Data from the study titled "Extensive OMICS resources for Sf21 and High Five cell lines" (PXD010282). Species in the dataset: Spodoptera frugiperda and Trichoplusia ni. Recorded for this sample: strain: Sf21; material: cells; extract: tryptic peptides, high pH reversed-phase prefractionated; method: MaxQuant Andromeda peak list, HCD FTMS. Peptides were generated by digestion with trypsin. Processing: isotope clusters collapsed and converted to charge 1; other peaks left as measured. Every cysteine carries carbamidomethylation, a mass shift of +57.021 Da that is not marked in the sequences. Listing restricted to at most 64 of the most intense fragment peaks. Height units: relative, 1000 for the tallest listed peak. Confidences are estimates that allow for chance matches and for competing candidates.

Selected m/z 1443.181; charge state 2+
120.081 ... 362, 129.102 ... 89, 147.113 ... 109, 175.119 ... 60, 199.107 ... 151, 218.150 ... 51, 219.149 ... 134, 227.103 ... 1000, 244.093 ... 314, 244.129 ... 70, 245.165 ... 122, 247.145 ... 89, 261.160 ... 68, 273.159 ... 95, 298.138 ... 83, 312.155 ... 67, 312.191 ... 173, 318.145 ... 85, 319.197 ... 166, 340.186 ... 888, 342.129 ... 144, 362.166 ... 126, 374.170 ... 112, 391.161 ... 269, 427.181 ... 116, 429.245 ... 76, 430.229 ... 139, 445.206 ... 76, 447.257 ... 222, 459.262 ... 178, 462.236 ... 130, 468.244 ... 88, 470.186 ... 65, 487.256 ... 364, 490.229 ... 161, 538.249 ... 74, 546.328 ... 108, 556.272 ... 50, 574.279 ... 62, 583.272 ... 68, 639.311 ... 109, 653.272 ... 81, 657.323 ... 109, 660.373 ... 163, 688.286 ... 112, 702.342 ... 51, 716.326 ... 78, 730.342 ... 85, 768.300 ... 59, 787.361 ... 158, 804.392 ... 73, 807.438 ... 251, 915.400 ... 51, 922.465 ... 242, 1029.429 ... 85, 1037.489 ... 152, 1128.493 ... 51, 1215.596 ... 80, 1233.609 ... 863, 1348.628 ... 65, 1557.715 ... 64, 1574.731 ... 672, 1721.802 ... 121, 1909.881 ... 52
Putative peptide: FVDGAPEIFSTFPEDPVN(deam)DFNVQTAK
Reliability: 0.99
Molecular formula: C132H189N29O44 | Monoisotopic mass: 2884.3443 Da | Intensity explained: 76% | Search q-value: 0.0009 | Precursor neutral mass: 2884.347 Da | Order taken from the database: F1-V2, D3-A5, P6-E7, I8-F9, S10-T11, P13-E14, P16-V17
Annotated peaks:
120.081 ... 362 <immonium F>, 129.102 ... 89 <y1-H2O>, 147.113 ... 109 <y1>, 175.119 ... 60 <unknown>, 199.107 ... 151 <internal PE-CO>, 218.150 ... 51 <y2>, 219.149 ... 134 <a2>, 227.103 ... 1000 <internal PE>, 244.093 ... 314 <internal DGA>, 244.129 ... 70 <unknown>, 245.165 ... 122 <unknown>, 247.145 ... 89 <b2>, 261.160 ... 68 <internal IF>, 273.159 ... 95 <unknown>, 298.138 ... 83 <internal APE>, 312.155 ... 67 <internal DPV>, 312.191 ... 173 <unknown>, 318.145 ... 85 <unknown>, 319.197 ... 166 <y3>, 340.186 ... 888 <internal PEI>, 342.129 ... 144 <internal PED>, 362.166 ... 126 <unknown>, 374.170 ... 112 <internal FPE>, 391.161 ... 269 <unknown>, 427.181 ... 116 <internal DPVN(deam)>, 429.245 ... 76 <y4-H2O>, 430.229 ... 139 <y4-NH3>, 445.206 ... 76 <unknown>, 447.257 ... 222 <y4>, 459.262 ... 178 <unknown>, 462.236 ... 130 <a5>, 468.244 ... 88 <unknown>, 470.186 ... 65 <unknown>, 487.256 ... 364 <internal PEIF>, 490.229 ... 161 <b5>, 538.249 ... 74 <internal PEDPV>, 546.328 ... 108 <y5>, 556.272 ... 50 <unknown>, 574.279 ... 62 <unknown>, 583.272 ... 68 <unknown>, 639.311 ... 109 <unknown>, 653.272 ... 81 <unknown>, 657.323 ... 109 <unknown>, 660.373 ... 163 <y6>, 688.286 ... 112 <unknown>, 702.342 ... 51 <unknown>, 716.326 ... 78 <b7>, 730.342 ... 85 <y13-H2O^2>, 768.300 ... 59 <unknown>, 787.361 ... 158 <unknown>, 804.392 ... 73 <unknown>, 807.438 ... 251 <y7>, 915.400 ... 51 <unknown>, 922.465 ... 242 <y8>, 1029.429 ... 85 <unknown>, 1037.489 ... 152 <y9>, 1128.493 ... 51 <unknown>, 1215.596 ... 80 <y11-H2O>, 1233.609 ... 863 <y11>, 1348.628 ... 65 <y12>, 1557.715 ... 64 <y14-NH3>, 1574.731 ... 672 <y14>, 1721.802 ... 121 <y15>, 1909.881 ... 52 <y17>